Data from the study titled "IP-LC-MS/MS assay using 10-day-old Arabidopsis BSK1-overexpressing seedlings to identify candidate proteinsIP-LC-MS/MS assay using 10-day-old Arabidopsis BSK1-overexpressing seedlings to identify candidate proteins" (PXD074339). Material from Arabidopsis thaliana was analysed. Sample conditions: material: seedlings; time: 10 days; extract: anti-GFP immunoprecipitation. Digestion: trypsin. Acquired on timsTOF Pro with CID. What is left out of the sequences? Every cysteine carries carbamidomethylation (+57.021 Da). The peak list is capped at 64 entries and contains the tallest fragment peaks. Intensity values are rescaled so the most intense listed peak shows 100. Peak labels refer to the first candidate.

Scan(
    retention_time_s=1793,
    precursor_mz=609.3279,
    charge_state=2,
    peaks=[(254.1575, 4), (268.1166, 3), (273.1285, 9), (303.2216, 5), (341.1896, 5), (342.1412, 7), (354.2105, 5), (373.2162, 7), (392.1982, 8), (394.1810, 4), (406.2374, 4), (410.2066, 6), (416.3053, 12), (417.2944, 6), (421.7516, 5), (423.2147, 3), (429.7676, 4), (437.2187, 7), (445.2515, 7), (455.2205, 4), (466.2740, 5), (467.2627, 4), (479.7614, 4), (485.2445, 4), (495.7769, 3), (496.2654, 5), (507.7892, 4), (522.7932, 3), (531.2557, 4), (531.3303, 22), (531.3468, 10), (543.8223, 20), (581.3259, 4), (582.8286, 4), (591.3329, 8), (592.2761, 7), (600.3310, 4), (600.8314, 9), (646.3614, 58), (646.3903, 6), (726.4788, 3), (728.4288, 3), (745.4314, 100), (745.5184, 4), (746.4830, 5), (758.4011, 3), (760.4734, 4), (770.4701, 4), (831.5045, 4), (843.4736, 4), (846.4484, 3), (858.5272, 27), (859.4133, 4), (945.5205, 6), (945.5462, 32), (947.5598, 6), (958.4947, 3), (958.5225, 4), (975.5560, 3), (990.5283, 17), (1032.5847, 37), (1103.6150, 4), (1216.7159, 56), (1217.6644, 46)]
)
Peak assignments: y2 +KR 303.2216 | y3 +L 416.3053 | y4 +D 531.3303 | y5 +D 646.3614 | y6 +V 745.4314 | y6++ 373.2162 | y7 +I 858.5272 | y7++ 429.7676 | y8 +S 945.5462 | y9 +S 1032.5847 | y10 +A 1103.6150 | y9-H2O++ 507.7892 | b5-H2O 342.1412 | precursor-H2O++ 600.3310 | precursor-NH3++ 600.8314 | precursor 1217.6644
Possible sequences:
  GGASSIVDDLKR - 0.99
Chemical formula: C50H88N16O19 | Precursor error: +0.1 ppm | Backbone bonds with an ion: 9 of 11 | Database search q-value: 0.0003